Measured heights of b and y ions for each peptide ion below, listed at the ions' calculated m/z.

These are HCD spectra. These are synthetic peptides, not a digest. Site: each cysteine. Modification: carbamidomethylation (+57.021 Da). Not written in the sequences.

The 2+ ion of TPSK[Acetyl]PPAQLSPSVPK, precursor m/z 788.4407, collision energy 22
<peaks>
m/z 199.1077, Int. 3 <b2>
m/z 244.1656, Int. 17 <y2>
m/z 428.2504, Int. 2 <y8^2>
m/z 456.2453, Int. 60 <b4>
m/z 525.2849, Int. 1 <b10^2>
m/z 527.3188, Int. 7 <y5>
m/z 553.2980, Int. 3 <b5>
m/z 560.8217, Int. 30 <y11^2>
m/z 614.3508, Int. 3 <y6>
m/z 645.8745, Int. 7 <y12^2>
m/z 689.3904, Int. 13 <y13^2>
m/z 721.3879, Int. 1 <b7>
m/z 727.4349, Int. 2 <y7>
m/z 737.9169, Int. 10 <y14^2>
m/z 849.4465, Int. 2 <b8>
m/z 855.4935, Int. 2 <y8>
m/z 962.5306, Int. 3 <b9>
m/z 1023.5833, Int. 7 <y10>
m/z 1049.5626, Int. 5 <b10>
m/z 1120.6361, Int. 100 <y11>
m/z 1332.7158, Int. 14 <b13>
m/z 1377.7737, Int. 3 <y13>
</peaks>

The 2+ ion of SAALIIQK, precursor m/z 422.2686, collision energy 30
<peaks>
m/z 147.1128, Int. 37 <y1>
m/z 159.0764, Int. 100 <b2>
m/z 230.1135, Int. 47 <b3>
m/z 251.1734, Int. 1 <y4^2>
m/z 275.1714, Int. 35 <y2>
m/z 307.7154, Int. 3 <y5^2>
m/z 343.1976, Int. 18 <b4>
m/z 343.2340, Int. 1 <y6^2>
m/z 388.2554, Int. 50 <y3>
m/z 456.2816, Int. 7 <b5>
m/z 501.3395, Int. 57 <y4>
m/z 614.4236, Int. 42 <y5>
m/z 685.4607, Int. 89 <y6>
m/z 756.4978, Int. 10 <y7>
</peaks>

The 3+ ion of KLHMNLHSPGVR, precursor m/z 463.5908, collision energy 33
<peaks>
m/z 175.1190, Int. 35 <y1>
m/z 214.6344, Int. 10 <y4^2>
m/z 242.1863, Int. 11 <b2>
m/z 258.1505, Int. 5 <y5^2>
m/z 326.6799, Int. 11 <y6^2>
m/z 331.2088, Int. 7 <y3>
m/z 379.2452, Int. 4 <b3>
m/z 428.2616, Int. 100 <y4>
m/z 437.7394, Int. 19 <b7^2>
m/z 481.2555, Int. 10 <b8^2>
m/z 505.7636, Int. 20 <y9^2>
m/z 515.2936, Int. 87 <y5>
m/z 574.2931, Int. 58 <y10^2>
m/z 624.3286, Int. 2 <b5>
m/z 630.8351, Int. 23 <y11^2>
m/z 652.3525, Int. 36 <y6>
m/z 737.4127, Int. 11 <b6>
m/z 765.4366, Int. 11 <y7>
m/z 879.4796, Int. 29 <y8>
m/z 1010.5200, Int. 23 <y9>
</peaks>

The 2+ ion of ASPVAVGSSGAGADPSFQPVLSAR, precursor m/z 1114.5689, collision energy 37
<peaks>
m/z 159.0764, Int. 2 <b2>
m/z 175.1190, Int. 9 <y1>
m/z 246.1561, Int. 4 <y2>
m/z 256.1292, Int. 6 <b3>
m/z 333.1881, Int. 10 <y3>
m/z 355.1976, Int. 17 <b4>
m/z 426.2347, Int. 17 <b5>
m/z 446.2722, Int. 7 <y4>
m/z 525.3031, Int. 4 <b6>
m/z 545.3406, Int. 1 <y5>
m/z 642.3933, Int. 28 <y6>
m/z 770.4519, Int. 7 <y7>
m/z 917.5203, Int. 3 <y8>
m/z 1004.5524, Int. 2 <y9>
m/z 1101.6051, Int. 100 <y10>
m/z 1216.6321, Int. 4 <y11>
m/z 1287.6692, Int. 2 <y12>
m/z 1344.6907, Int. 5 <y13>
m/z 1415.7278, Int. 3 <y14>
m/z 1472.7493, Int. 4 <y15>
m/z 1559.7812, Int. 2 <y16>
m/z 1646.8132, Int. 2 <y17>
m/z 1703.8347, Int. 8 <y18>
m/z 1802.9032, Int. 2 <y19>
</peaks>

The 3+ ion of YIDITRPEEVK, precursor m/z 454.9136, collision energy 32
<peaks>
m/z 147.1128, Int. 41 <y1>
m/z 246.1812, Int. 44 <y2>
m/z 277.1547, Int. 8 <b2>
m/z 375.2238, Int. 3 <y3>
m/z 392.1816, Int. 3 <b3>
m/z 429.7376, Int. 9 <y7^2>
m/z 430.2372, Int. 3 <b7^2>
m/z 486.2797, Int. 26 <y8^2>
m/z 543.7931, Int. 100 <y9^2>
m/z 600.3351, Int. 30 <y10^2>
m/z 601.3192, Int. 8 <y5>
m/z 757.4203, Int. 2 <y6>
m/z 858.4680, Int. 9 <y7>
m/z 859.4672, Int. 3 <b7>
m/z 971.5520, Int. 2 <y8>
m/z 1086.5790, Int. 3 <y9>
</peaks>